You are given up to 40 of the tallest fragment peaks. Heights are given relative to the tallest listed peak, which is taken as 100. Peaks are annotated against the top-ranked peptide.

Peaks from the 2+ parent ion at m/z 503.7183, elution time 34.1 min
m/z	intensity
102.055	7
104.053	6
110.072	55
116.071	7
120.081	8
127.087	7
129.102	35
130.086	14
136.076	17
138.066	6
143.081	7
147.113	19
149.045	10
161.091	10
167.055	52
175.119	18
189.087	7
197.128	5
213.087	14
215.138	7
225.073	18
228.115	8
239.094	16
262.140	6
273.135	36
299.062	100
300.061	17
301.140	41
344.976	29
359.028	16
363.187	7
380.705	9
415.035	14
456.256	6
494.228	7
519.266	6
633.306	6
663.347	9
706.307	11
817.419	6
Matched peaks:
m/z 147.113: y1 +K
m/z 262.140: y2 +D
m/z 363.187: y3 +T
m/z 494.228: y4 +M
m/z 706.307: y6 +PD
m/z 129.102: y1-H2O
m/z 130.086: y1-NH3
m/z 273.135: a2
m/z 104.053: imm(M)
m/z 110.072: imm(H)
m/z 136.076: imm(Y)
ID: HYPDMTDK
Confidence: confident
Molecular formula: C43H63N11O15S
Share of listed intensity explained: 31%
Cleavages seen: 5 of 7
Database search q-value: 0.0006
Measured neutral mass: 1005.422 Da
Residues the ladder does not order: H1-Y2, P3-D4

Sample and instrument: The sample was taken from Arabidopsis thaliana. Experimental condition: genotype: FER-GFP transgenic; treatment: FER-GFP pull-down. The digest was prepared with trypsin. The mass spectrometer used was Q Exactive Plus, with HCD as the fragmentation method.